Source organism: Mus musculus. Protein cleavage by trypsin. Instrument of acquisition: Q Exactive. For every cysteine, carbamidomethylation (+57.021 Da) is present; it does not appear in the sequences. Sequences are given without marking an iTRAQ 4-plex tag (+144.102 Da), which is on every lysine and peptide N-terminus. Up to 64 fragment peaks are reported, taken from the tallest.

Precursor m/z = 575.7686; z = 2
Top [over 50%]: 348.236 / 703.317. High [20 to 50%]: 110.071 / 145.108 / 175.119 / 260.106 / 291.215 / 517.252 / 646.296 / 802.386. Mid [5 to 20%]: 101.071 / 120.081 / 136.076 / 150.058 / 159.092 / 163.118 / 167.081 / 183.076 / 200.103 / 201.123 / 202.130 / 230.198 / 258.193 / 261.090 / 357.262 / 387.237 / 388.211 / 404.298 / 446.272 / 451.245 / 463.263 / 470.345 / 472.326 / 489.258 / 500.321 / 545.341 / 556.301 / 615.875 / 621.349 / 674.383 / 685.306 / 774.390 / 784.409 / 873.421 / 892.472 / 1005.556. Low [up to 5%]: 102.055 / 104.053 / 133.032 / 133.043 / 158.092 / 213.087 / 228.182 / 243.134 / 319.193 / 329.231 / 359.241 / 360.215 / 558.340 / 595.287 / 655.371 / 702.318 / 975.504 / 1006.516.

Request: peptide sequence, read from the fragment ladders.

A neutral mass of 1149.523 Da follows from the precursor at m/z 575.7686 with charge 2+.

Reading from the N-terminal end, the b series starts at a proton (1.007):
b1 202.130: +201.123 = G with the terminal +144.10
b2 388.211: +186.081 = W
b3 517.252: +129.041 = E
b4 646.296: +129.044 = E
b5 703.317: +57.021 = G
b6 802.386: +99.069 = V
b7 873.421: +71.035 = A
From the end of the b ladder to the whole peptide (MH+, less water): 259.10 = perhaps C(+57.02) + V, or M + Q (order unknown)

Sequence with mass gaps: GWEEGVA(259.10 Da).

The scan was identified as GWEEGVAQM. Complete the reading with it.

Gap 259.10 -> QM (259.099)
Calculated mass 1149.525 Da; observed 1149.523 Da.

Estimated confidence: high, 99%
Identified fragments:
101.071 imm Q
102.055 imm E
104.053 imm M
145.108 tag ion
150.058 y(1)
159.092 imm W
202.130 b(1)
260.106 y(2)-18
261.090 y(2)-17
360.215 a(2)
388.211 b(2)
489.258 a(3)
517.252 b(3)
646.296 b(4)
685.306 b(5)-18
703.317 b(5)
774.390 a(6)
802.386 b(6)
873.421 b(7)